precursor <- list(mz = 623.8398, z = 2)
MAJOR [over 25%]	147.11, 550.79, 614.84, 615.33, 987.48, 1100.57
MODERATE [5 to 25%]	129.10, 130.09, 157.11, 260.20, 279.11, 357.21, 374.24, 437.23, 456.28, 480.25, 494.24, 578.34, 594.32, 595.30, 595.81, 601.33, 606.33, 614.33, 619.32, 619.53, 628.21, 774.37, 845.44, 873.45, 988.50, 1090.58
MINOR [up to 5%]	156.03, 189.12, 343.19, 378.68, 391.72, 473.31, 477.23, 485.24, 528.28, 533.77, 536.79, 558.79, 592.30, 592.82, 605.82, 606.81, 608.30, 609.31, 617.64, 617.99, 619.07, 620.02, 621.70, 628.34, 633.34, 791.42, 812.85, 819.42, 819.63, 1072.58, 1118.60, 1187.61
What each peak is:
* 147.11 = y(1) +K
* 260.20 = y(2) +L
* 374.24 = y(3) +N
* 473.31 = y(4) +V
* 633.34 = y(5) +C[Carbamidomethyl]
* 791.42 = y(7) +GT
* 1090.58 = y(9) +WL
* 343.19 = b(2) +RW
* 456.28 = b(3) +L
* 774.37 = b(6) +GTC[Carbamidomethyl]
* 873.45 = b(7) +V
* 437.23 = b(7)++
* 987.48 = b(8) +N
* 494.24 = b(8)++
* 1100.57 = b(9) +L
* 550.79 = b(9)++
* 129.10 = y(1)-H2O
* 130.09 = y(1)-NH3
* 357.21 = y(3)-NH3
* 1072.58 = y(9)-H2O
* 536.79 = y(9)-H2O++
* 378.68 = b(6)-H2O++
* 485.24 = b(8)-H2O++
* 845.44 = a(7)
* 614.84 = prec-H2O++
* 615.33 = prec-NH3++
Best match: RWLGTC[Carbamidomethyl]VNLK [near certain]
Formula: C55H91N17O14S
Explained intensity: 66%
Cleavages seen: 8 of 9
Measured neutral mass: 1245.665 Da

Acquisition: Sample details: run type: standard. Ion dissociation was performed by HCD. Sample: chemically synthesised peptides.